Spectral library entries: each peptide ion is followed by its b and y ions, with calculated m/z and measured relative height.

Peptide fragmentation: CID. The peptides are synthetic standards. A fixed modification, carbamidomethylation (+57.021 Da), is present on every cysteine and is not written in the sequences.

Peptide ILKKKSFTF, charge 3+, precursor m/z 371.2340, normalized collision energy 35
- mz 166.09 abund 55 y1
- mz 178.14 abund 1 b3^2
- mz 227.18 abund 8 b2
- mz 242.19 abund 2 b4^2
- mz 267.13 abund 4 y2
- mz 306.23 abund 4 b5^2
- mz 315.17 abund 1 y5^2
- mz 349.75 abund 18 b6^2
- mz 379.22 abund 2 y6^2
- mz 414.20 abund 1 y3
- mz 423.28 abund 7 b7^2
- mz 443.26 abund 29 y7^2
- mz 473.81 abund 100 b8^2
- mz 483.37 abund 8 b4
- mz 499.81 abund 42 y8^2
- mz 501.23 abund 1 y4
- mz 611.46 abund 1 b5
- mz 629.33 abund 1 y5
- mz 698.49 abund 1 b6
- mz 757.42 abund 1 y6
- mz 845.56 abund 1 b7

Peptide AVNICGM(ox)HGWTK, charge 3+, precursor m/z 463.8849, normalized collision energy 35
- mz 147.11 abund 1 y1
- mz 171.11 abund 5 b2
- mz 246.13 abund 1 y4^2
- mz 248.16 abund 1 y2
- mz 285.16 abund 1 b3
- mz 314.66 abund 1 y5^2
- mz 388.18 abund 1 y6^2
- mz 398.24 abund 1 b4
- mz 416.69 abund 2 y7^2
- mz 434.24 abund 1 y3
- mz 450.20 abund 1 b8^2
- mz 478.71 abund 1 b9^2
- mz 491.26 abund 1 y4
- mz 496.71 abund 8 y8^2
- mz 553.25 abund 5 y9^2
- mz 558.27 abund 1 b5
- mz 571.75 abund 1 b10^2
- mz 610.27 abund 100 y10^2
- mz 615.29 abund 1 b6
- mz 622.27 abund 1 b11^2
- mz 628.32 abund 1 y5
- mz 659.81 abund 2 y11^2
- mz 762.33 abund 1 b7
- mz 775.36 abund 1 y6
- mz 832.38 abund 1 y7
- mz 992.41 abund 1 y8

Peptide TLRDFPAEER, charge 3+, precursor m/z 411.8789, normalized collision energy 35
- mz 175.12 abund 2 y1
- mz 186.12 abund 1 b3^2
- mz 215.14 abund 3 b2
- mz 217.11 abund 1 y3^2
- mz 243.64 abund 3 b4^2
- mz 301.15 abund 100 y5^2
- mz 304.16 abund 14 y2
- mz 317.17 abund 23 b5^2
- mz 365.70 abund 50 b6^2
- mz 371.24 abund 3 b3
- mz 374.68 abund 4 y6^2
- mz 401.22 abund 55 b7^2
- mz 433.20 abund 55 y3
- mz 465.74 abund 6 b8^2
- mz 486.27 abund 12 b4
- mz 504.24 abund 61 y4
- mz 510.25 abund 29 y8^2
- mz 530.26 abund 2 b9^2
- mz 566.79 abund 5 y9^2
- mz 601.29 abund 28 y5
- mz 633.34 abund 54 b5
- mz 730.39 abund 1 b6
- mz 748.36 abund 1 y6
- mz 801.43 abund 2 b7
- mz 863.39 abund 1 y7
- mz 1019.49 abund 1 y8

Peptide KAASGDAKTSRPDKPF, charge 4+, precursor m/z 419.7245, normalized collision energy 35
- mz 136.09 abund 1 b3^2
- mz 166.09 abund 2 y1
- mz 196.12 abund 1 y3^2
- mz 200.14 abund 2 b2
- mz 208.12 abund 1 b5^2
- mz 243.80 abund 1 b8^3
- mz 263.14 abund 2 y2
- mz 271.18 abund 1 b3
- mz 301.15 abund 1 b7^2
- mz 302.16 abund 1 y5^2
- mz 306.49 abund 1 b10^3
- mz 358.21 abund 3 b4
- mz 358.53 abund 3 b11^3
- mz 359.20 abund 3 y9^3
- mz 365.20 abund 1 b8^2
- mz 380.21 abund 2 y6^2
- mz 382.88 abund 100 y10^3
- mz 390.88 abund 3 b12^3
- mz 391.23 abund 3 y3
- mz 415.23 abund 1 b5
- mz 421.22 abund 1 y11^3
- mz 423.73 abund 2 y7^2
- mz 429.22 abund 1 b13^3
- mz 440.23 abund 2 y12^3
- mz 459.24 abund 4 b10^2
- mz 469.24 abund 5 y13^3
- mz 471.92 abund 2 b14^3
- mz 474.25 abund 14 y8^2
- mz 492.92 abund 16 y14^3
- mz 504.27 abund 3 b15^3
- mz 506.26 abund 2 y4
- mz 516.60 abund 40 y15^3
- mz 530.26 abund 19 b6
- mz 538.30 abund 4 y9^2
- mz 573.82 abund 2 y10^2
- mz 601.29 abund 2 b7
- mz 603.31 abund 1 y5
- mz 631.33 abund 1 y11^2
- mz 643.33 abund 1 b13^2
- mz 659.84 abund 1 y12^2
- mz 703.36 abund 6 y13^2
- mz 707.38 abund 1 b14^2
- mz 729.39 abund 1 b8
- mz 738.88 abund 1 y14^2
- mz 759.41 abund 1 y6
- mz 774.39 abund 1 y15^2
- mz 830.44 abund 1 b9
- mz 846.45 abund 1 y7